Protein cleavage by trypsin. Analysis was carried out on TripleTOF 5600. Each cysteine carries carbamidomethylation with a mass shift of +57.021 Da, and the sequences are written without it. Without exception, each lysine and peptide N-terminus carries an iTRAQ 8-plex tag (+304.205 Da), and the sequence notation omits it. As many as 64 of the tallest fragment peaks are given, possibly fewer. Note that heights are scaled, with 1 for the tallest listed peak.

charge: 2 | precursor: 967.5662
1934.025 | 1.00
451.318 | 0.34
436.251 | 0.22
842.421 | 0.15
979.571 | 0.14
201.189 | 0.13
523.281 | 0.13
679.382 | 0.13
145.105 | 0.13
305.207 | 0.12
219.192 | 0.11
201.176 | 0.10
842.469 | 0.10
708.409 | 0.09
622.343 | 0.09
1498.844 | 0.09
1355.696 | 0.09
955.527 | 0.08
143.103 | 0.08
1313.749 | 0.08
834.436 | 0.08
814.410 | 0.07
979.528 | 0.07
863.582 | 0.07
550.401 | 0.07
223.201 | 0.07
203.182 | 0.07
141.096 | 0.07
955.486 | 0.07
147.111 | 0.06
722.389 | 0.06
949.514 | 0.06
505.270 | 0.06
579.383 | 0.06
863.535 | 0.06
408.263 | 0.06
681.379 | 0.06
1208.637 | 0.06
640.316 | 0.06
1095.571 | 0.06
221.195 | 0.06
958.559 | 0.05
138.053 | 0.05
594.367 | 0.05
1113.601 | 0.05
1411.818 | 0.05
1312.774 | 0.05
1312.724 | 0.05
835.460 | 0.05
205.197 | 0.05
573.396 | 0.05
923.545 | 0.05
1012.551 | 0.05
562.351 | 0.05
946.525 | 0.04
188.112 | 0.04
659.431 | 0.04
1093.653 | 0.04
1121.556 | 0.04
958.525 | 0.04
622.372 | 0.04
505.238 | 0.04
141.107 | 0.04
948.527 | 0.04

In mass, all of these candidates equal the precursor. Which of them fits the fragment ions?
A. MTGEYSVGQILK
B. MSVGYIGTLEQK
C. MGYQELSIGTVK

It's B: MSVGYIGTLEQK.

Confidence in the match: near certain, 99%
Matched peaks:
- 451.32: y1+
- 579.38: y2+
- 708.41: y3+
- 979.57: y6+
- 1312.72: y9+
- 1411.82: y10+
- 1498.84: y11+
- 436.25: b1+
- 523.28: b2+
- 622.34: b3+
- 679.38: b4+
- 955.53: b6+
- 1012.55: b7+
- 1113.60: b8+
- 1355.70: b10+
- 562.35: y2-NH3+
- 505.27: b2-H2O+
- 1095.57: b8-H2O+
- 408.26: a1+
- 594.37: a3+
- 958.56: prec-H2O++